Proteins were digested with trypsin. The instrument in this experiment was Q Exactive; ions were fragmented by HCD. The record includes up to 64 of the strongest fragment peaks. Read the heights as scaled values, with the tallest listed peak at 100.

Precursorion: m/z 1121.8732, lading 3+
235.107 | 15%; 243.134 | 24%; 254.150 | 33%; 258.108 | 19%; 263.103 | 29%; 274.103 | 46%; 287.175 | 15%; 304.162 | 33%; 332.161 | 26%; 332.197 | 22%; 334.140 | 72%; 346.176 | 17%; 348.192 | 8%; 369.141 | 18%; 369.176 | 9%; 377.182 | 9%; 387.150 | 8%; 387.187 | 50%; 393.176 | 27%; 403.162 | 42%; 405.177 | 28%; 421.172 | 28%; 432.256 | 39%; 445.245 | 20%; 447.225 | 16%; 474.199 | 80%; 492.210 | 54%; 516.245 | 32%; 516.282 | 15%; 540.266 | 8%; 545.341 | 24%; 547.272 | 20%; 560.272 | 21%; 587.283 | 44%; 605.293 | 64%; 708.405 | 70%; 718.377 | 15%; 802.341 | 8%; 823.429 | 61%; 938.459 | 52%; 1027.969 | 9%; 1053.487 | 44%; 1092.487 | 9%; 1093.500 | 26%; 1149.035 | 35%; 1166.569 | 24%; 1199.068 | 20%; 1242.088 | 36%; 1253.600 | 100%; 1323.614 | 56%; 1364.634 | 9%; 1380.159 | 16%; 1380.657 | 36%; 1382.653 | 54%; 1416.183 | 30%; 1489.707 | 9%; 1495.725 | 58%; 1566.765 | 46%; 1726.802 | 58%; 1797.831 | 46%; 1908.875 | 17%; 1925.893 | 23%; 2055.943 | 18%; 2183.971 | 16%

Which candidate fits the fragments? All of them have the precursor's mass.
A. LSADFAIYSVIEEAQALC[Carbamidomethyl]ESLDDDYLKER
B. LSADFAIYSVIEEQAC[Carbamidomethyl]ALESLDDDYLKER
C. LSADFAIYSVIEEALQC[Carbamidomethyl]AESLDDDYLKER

Option: B; peptide: LSADFAIYSVIEEQAC[Carbamidomethyl]ALESLDDDYLKER. b and y ions matched in the spectrum: 22 for A, 25 for B and 21 for C.

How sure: very high
Interpreted peaks: 235.11 int(DF-CO); 243.13 int(IE); 254.15 b3-H2O; 258.11 int(EQ); 263.10 int(DF); 274.10 int(SAD); 304.16 y2; 332.20 int(FAI); 334.14 int(ADF); 348.19 int(AIY); 369.14 int(EEQ-H2O); 369.18 b4-H2O; 387.15 int(EEQ); 387.19 b4; 405.18 int(ADFA); 421.17 int(SADF); 432.26 y3; 447.23 int(DFAI); 474.20 int(C[Carbamidomethyl]ALE); 516.25 b5-H2O; 545.34 y4; 587.28 b6-H2O; 605.29 b6; 708.41 y5; 718.38 b7; 823.43 y6; 938.46 y7; 1027.97 y17 2+; 1053.49 y8; 1092.49 y18 2+; 1149.04 y19 2+; 1166.57 y9; 1242.09 y21 2+; 1253.60 y10; 1323.61 y22 2+; 1364.63 y11-H2O; 1380.16 y23 2+; 1380.66 y23 2+ M+1; 1382.65 y11; 1495.73 y12; 1566.77 b14; 1726.80 y14; 1797.83 b16; 1908.88 y16-NH3; 1925.89 y16; 2183.97 y18